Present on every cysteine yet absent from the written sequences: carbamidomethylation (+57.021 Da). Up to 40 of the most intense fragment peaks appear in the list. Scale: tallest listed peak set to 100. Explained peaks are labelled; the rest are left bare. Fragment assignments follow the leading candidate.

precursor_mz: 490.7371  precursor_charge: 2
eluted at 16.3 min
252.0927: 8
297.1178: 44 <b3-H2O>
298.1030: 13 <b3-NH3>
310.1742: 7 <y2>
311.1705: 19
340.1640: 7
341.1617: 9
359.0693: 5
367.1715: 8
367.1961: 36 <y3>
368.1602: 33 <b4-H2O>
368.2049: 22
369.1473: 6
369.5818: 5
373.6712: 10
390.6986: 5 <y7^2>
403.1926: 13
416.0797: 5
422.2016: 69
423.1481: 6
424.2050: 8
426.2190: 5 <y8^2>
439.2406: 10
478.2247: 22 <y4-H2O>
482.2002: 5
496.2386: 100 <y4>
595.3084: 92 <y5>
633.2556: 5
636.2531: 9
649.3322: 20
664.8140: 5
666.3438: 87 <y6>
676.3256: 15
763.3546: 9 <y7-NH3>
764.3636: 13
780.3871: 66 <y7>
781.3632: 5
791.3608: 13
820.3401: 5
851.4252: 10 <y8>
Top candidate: EANAVEGYK
Assignment confidence: 0.99
Also possible: -
Mods: none
Precursor error: -1.5 ppm
Explained intensity: 64%
Cleavages seen: 7 of 8
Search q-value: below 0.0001
Protein: Nitropropane dioxygenase/trans-enoyl-CoA reductase family protein (CCNA_02457, A0A0H3CC55)
Location: 213-221
Species: Caulobacter vibrioides
Order not shown by the fragments: Y8-K9

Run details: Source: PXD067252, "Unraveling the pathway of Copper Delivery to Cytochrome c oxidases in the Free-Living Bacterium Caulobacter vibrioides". The sample derives from Caulobacter vibrioides NA1000. The sample: strain: NA1000; material: whole cells. Protein cleavage by trypsin. Recorded on timsTOF Pro.